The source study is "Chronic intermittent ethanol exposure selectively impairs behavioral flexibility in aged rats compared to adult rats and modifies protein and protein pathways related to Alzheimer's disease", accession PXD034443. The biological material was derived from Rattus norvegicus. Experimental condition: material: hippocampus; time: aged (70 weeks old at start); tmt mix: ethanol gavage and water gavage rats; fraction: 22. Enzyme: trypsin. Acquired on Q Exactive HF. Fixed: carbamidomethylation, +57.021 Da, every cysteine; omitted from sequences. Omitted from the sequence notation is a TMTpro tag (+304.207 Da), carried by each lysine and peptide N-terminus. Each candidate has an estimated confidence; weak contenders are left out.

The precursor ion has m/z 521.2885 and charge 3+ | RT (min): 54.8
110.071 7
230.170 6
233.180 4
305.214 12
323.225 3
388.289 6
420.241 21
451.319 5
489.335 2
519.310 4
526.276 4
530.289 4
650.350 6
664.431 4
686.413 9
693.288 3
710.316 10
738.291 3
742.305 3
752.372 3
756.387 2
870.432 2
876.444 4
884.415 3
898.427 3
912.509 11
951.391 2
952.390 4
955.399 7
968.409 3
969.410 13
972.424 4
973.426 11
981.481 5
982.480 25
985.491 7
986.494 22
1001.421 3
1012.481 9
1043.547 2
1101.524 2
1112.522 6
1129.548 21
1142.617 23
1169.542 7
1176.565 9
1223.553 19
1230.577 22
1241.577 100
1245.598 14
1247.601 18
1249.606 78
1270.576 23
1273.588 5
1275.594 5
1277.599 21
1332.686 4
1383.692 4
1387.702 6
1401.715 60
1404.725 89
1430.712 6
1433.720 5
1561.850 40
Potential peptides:
1. DVMPEVNK, carrying a sodium ion in place of a proton (+21.982 Da) at an undetermined site (confidence 40%)
Measured neutral mass: 1560.844 Da
Fragment assignments: 305.214 -> tag ion, 420.241 -> b1+, 451.319 -> y1+, 519.310 -> b2+, 650.350 -> b3+, 664.431 -> y3+, 870.432 -> a5+, 898.427 -> b5+, 912.509 -> y5+, 1043.547 -> y6+, 1142.617 -> y7+, 1561.850 -> p+